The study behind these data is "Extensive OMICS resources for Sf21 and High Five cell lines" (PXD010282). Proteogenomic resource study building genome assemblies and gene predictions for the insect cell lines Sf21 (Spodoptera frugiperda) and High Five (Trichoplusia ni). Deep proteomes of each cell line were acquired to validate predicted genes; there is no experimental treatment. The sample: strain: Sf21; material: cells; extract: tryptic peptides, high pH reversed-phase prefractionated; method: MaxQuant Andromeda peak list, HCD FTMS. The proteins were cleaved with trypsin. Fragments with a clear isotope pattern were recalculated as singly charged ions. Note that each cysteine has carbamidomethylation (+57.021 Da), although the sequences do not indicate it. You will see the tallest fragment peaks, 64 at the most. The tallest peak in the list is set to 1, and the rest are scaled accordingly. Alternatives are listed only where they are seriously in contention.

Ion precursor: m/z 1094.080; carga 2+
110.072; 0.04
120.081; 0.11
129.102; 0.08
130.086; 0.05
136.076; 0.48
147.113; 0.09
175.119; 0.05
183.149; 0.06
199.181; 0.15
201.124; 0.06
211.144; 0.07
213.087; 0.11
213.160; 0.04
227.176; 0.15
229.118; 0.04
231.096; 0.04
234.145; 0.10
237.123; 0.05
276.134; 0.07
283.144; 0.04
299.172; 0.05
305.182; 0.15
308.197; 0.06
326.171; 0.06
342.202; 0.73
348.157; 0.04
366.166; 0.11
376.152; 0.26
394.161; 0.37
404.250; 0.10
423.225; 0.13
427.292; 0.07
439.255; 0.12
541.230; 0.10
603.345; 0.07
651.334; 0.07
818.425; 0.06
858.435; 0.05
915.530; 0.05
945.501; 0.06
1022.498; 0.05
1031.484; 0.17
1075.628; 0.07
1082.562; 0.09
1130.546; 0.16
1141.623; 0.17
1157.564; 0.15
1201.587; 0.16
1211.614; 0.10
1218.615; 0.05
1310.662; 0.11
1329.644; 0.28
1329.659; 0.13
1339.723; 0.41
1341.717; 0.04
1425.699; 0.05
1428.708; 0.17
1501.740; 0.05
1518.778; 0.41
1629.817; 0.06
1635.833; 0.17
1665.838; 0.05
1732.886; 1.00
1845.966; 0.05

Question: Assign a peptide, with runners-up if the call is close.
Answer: LLDLPPLDVEHNEVAQVASK (0.90)

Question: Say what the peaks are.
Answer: 147.113 [y1+], 234.145 [y2+], 305.182 [y3+], 404.250 [y4+], 603.345 [y6+], 945.501 [y9+], 1082.562 [y10+], 1310.662 [y12+], 1425.699 [y13+], 1635.833 [y15+], 818.425 [y15++], 1732.886 [y16+], 1845.966 [y17+], 227.176 [b2+], 342.202 [b3+], 129.102 [y1-H2O+], 130.086 [y1-NH3+], 858.435 [y16-NH3++], 199.181 [a2+], 299.172 [internal-VAQ], 308.197 [internal-LPP], 326.171 [internal-DLP], 423.225 [internal-DLPP], 439.255 [internal-LDLP], 651.334 [internal-PPLDVE], 110.072 [H immonium]

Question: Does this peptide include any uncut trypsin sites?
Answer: Missed cleavages: none.